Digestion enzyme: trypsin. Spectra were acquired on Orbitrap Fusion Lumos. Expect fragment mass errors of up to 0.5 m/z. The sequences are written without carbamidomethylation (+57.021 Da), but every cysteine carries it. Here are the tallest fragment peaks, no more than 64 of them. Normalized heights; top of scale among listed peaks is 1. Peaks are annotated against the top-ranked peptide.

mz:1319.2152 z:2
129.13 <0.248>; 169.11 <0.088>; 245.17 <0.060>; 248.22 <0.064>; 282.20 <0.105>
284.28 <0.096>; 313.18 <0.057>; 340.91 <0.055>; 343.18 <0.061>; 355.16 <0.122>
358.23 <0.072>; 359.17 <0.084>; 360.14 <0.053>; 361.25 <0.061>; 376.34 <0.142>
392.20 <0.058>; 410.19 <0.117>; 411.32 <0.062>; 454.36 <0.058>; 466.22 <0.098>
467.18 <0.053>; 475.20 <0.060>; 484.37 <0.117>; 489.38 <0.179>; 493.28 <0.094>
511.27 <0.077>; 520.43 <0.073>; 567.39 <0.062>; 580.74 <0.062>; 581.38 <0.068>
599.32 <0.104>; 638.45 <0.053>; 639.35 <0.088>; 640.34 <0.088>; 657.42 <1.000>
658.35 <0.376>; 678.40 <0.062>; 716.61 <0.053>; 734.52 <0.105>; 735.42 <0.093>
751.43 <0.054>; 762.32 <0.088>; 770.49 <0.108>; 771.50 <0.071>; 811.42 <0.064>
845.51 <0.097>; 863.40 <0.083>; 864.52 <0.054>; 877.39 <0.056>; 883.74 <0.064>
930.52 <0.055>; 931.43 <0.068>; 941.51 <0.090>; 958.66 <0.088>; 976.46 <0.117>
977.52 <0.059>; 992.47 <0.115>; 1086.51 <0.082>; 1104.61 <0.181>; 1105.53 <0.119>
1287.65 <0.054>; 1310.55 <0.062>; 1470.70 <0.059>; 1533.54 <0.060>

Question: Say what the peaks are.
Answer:
m/z 248.22: y2
m/z 376.34: y3
m/z 489.38: y4
m/z 657.42: y6
m/z 770.49: y7
m/z 883.74: y8
m/z 484.37: b4
m/z 599.32: b5
m/z 762.32: b6
m/z 863.40: b7
m/z 976.46: b8
m/z 1104.61: b9
m/z 129.13: y1-H2O
m/z 358.23: y3-H2O
m/z 359.17: y3-NH3
m/z 639.35: y6-H2O
m/z 466.22: b4-H2O
m/z 581.38: b5-H2O
m/z 845.51: b7-H2O
m/z 958.66: b8-H2O
m/z 1086.51: b9-H2O
m/z 343.18: a3
m/z 734.52: a6
m/z 658.35: y6 isotope
m/z 864.52: b7 isotope
m/z 977.52: b8 isotope
m/z 1105.53: b9 isotope

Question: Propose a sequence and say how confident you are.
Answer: ELKLDYTLKPM(+15.99)DFSGIIPALQTK, very strong